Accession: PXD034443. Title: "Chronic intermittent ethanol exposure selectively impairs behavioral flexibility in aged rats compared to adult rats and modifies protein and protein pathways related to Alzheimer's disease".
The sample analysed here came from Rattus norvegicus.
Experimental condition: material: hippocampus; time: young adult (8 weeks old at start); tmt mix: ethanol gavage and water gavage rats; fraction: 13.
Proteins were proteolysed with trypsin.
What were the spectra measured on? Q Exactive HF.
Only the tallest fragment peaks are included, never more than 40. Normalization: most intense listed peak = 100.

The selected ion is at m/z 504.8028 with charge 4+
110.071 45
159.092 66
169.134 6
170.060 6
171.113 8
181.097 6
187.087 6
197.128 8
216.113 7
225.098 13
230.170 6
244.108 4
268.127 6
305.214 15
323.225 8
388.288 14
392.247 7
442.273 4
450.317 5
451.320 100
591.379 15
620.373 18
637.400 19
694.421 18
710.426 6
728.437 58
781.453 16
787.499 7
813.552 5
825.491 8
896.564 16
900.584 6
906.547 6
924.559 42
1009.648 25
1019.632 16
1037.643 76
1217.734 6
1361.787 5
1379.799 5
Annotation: 451.320 y1 +K[+304.2071]; 637.400 y2 +W; 694.421 y3 +G; 781.453 y4 +S; 225.098 b2 +HS; 728.437 b4 +AK[+304.2071]; 825.491 b5 +P; 924.559 b6 +V; 1037.643 b7 +L; 1379.799 b11; 620.373 y2-17; 710.426 b4-18; 906.547 b6-18; 1019.632 b7-18; 1217.734 b9-18; 1361.787 b11-18; 896.564 a6; 1009.648 a7; 169.134 int(PV-28); 197.128 int(PV); 216.113 int(GW-28); 244.108 int(GW); 591.379 int(SAK[+304.2071]); 110.071 immonium H; 159.092 immonium W; 305.214 tag ion
Assignment: HSAK[+304.2071]PVLPTSGWK[+304.2071] (near certain, 99%)
Chemical formula: C81[13C]14H152N20[15N]4O23
Calculated mass: 2015.1813 Da
Explained intensity: 87%
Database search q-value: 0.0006
Protein match: Myotubularin-related protein 12 (Mtmr12, Q5FVM6)
Location: 715-727
Species: Rattus norvegicus
Order not shown by the fragments: H1-S2, A3-K4, P8-T9